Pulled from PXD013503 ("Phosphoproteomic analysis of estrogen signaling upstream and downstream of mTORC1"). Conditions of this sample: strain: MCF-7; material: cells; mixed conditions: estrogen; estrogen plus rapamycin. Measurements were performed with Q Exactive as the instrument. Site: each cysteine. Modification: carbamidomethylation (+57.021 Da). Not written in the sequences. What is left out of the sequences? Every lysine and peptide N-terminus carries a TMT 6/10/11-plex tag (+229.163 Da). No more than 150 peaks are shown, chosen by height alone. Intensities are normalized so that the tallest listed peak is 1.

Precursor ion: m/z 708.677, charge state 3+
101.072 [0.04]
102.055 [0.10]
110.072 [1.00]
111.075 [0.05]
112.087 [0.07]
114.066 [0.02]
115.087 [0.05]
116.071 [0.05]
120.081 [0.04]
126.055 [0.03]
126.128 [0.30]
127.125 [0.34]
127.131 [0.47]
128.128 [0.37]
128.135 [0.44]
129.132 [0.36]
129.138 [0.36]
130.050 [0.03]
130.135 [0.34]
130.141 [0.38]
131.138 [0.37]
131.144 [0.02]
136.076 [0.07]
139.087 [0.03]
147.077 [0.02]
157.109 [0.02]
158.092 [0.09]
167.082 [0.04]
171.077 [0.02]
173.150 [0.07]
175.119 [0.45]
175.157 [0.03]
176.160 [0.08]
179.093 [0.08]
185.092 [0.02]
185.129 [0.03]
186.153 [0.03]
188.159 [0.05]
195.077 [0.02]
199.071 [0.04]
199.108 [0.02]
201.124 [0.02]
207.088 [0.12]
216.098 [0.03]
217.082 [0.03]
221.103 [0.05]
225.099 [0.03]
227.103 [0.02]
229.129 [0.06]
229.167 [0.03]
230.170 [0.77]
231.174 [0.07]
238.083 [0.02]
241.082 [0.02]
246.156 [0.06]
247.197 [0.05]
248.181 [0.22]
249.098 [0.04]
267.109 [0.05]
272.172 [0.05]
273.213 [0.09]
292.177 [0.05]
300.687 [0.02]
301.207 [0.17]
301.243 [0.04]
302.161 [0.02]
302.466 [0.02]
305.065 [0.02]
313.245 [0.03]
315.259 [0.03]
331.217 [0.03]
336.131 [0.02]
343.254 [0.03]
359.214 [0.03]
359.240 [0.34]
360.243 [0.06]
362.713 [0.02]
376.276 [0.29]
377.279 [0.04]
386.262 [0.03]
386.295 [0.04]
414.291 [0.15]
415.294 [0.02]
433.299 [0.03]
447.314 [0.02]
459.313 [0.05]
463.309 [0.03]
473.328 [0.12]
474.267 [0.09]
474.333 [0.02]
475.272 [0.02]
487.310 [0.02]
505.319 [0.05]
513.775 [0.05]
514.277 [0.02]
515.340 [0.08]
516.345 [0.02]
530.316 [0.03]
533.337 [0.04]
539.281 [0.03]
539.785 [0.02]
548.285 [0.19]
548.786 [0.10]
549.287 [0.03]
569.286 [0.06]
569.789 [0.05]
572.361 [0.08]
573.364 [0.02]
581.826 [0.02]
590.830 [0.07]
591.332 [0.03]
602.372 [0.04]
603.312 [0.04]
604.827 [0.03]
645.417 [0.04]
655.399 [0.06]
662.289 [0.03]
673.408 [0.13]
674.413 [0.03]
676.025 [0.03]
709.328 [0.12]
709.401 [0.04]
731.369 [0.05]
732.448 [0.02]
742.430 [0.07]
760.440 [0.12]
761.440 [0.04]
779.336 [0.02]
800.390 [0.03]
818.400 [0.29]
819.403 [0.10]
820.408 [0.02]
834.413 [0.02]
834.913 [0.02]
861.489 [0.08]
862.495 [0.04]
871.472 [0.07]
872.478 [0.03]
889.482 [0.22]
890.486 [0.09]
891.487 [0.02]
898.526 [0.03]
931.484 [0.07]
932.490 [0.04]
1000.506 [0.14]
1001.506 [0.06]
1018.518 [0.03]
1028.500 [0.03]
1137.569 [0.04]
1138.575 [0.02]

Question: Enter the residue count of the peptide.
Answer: The peptide is 17 residues long.

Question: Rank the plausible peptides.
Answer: AITGTSEHS(+79.97)ISQEDIAR - 99%

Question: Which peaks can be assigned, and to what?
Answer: immonium Q at 101.072; immonium E at 102.055; immonium H at 110.072; immonium H isotope at 111.075; immonium R-NH3 at 112.087; reporter at 126.128; reporter at 127.125; reporter at 127.131; reporter at 128.128; reporter at 128.135; reporter at 129.132; reporter at 129.138; reporter at 130.135; reporter at 130.141; reporter at 131.138; reporter at 131.144; y1-H2O at 157.109; y1-NH3 at 158.092; y1 at 175.119; internal IA at 185.129; internal SE-H2O at 199.071; internal IS at 201.124; internal SQ at 216.098; internal SE at 217.082; y2-NH3 at 229.129; cleaved tag at 230.170; cleaved tag isotope at 231.174; y2 at 246.156; internal EH-H2O at 249.098; internal EH at 267.109; a1 at 273.213; b1 at 301.207; y5²⁺ at 302.161; internal HS(+79.97) at 305.065; y3 at 359.240; y3 isotope at 360.243; a2 at 386.295; b2 at 414.291; b2 isotope at 415.294; y4 at 474.267; y4 isotope at 475.272; b8²⁺ at 513.775; b8²⁺ isotope at 514.277; b3 at 515.340; b3 isotope at 516.345; b9-H3PO4²⁺ at 548.285; b9-H3PO4²⁺ isotope at 548.786; b9-H3PO4²⁺ 2nd isotope at 549.287; y10-H3PO4²⁺ at 569.286; y10-H3PO4²⁺ isotope at 569.789; b4 at 572.361; b4 isotope at 573.364; y5 at 603.312; b10-H3PO4²⁺ at 604.827; a5 at 645.417; b5-H2O at 655.399; b5 at 673.408; b5 isotope at 674.413; y6 at 731.369; a6 at 732.448; b6-H2O at 742.430; b6 at 760.440; b6 isotope at 761.440; y7-H2O at 800.390; y7 at 818.400; y7 isotope at 819.403; y7 2nd isotope at 820.408; b14-H3PO4²⁺ at 834.413; b14-H3PO4²⁺ isotope at 834.913; a7 at 861.489; a7 isotope at 862.495; b7-H2O at 871.472; b7-H2O isotope at 872.478; b7 at 889.482; b7 isotope at 890.486; b7 2nd isotope at 891.487; y8 at 931.484; y8 isotope at 932.490; y9-H3PO4 at 1000.506; y9-H3PO4 isotope at 1001.506; y10-H3PO4 at 1137.569; y10-H3PO4 isotope at 1138.575

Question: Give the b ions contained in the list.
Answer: b1, b2, b3, b4, b5, b6, b7 and b8.

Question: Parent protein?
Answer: Vang-like protein 1 (VANGL1, Q8TAA9), residues 78 to 94.